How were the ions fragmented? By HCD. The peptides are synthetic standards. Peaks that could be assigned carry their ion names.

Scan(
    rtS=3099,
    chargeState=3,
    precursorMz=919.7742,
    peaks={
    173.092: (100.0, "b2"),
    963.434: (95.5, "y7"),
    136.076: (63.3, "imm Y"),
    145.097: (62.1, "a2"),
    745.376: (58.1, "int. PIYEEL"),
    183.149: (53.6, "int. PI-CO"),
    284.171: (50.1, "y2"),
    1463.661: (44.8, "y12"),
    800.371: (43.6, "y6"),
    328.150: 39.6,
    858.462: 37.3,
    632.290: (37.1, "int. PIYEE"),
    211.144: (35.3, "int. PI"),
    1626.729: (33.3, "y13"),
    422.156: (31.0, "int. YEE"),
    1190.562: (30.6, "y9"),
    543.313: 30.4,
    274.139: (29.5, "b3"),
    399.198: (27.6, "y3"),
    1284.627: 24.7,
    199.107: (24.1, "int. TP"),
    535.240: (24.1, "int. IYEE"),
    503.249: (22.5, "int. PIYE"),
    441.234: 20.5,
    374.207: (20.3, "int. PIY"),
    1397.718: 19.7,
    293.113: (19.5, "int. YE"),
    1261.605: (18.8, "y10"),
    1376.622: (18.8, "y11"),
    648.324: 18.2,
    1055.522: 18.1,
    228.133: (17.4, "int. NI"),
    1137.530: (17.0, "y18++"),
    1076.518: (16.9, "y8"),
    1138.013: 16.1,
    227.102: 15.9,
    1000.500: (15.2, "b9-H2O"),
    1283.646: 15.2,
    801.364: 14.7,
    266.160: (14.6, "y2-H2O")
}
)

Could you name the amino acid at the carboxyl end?
Lysine, i.e. K.

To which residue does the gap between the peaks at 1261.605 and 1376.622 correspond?
Peak-to-peak difference 115.017; matches aspartate (D), residue mass 115.027.

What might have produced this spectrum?
TATPIYEELLYSDANIYC[Carbamidomethyl]QIDHK - 0.99

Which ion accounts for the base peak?
m/z 173.092, ion b2, the first 2 residues (TA), charge 1+.